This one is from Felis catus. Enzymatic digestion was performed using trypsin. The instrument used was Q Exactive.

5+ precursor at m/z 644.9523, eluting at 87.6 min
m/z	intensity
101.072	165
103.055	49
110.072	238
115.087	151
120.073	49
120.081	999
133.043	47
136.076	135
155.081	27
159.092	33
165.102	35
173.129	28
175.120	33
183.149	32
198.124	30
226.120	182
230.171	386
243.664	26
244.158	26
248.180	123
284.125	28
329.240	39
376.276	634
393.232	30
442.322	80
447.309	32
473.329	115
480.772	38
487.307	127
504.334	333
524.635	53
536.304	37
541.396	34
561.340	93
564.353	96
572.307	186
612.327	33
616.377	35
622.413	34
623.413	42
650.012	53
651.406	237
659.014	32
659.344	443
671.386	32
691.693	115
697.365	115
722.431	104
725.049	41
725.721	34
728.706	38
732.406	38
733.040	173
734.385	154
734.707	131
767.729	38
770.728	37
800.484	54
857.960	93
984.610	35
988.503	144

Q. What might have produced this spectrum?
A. [TMT6plex]-VLVC[Carbamidomethyl]VLAHHFGHDFNPQVQAAFQK[TMT6plex], 99%

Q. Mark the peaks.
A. 101.072 imm Q, 110.072 imm H, 120.081 imm F, 133.043 imm C(cam), 198.124 PQ-CO internal, 226.120 PQ internal, 230.171 intact tag, 244.158 y2-NH3²⁺, 329.240 b1, 376.276 y1, 442.322 b2, 487.307 y2-NH3, 504.334 y2, 541.396 b3, 561.340 b8²⁺, 572.307 b13³⁺, 651.406 y3, 659.344 b15³⁺, 691.693 b16³⁺, 722.431 y4, 734.385 b17³⁺, 800.484 b5, 857.960 b13²⁺, 984.610 b7, 988.503 b15²⁺

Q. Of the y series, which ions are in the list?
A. y1, y2, y3 and y4.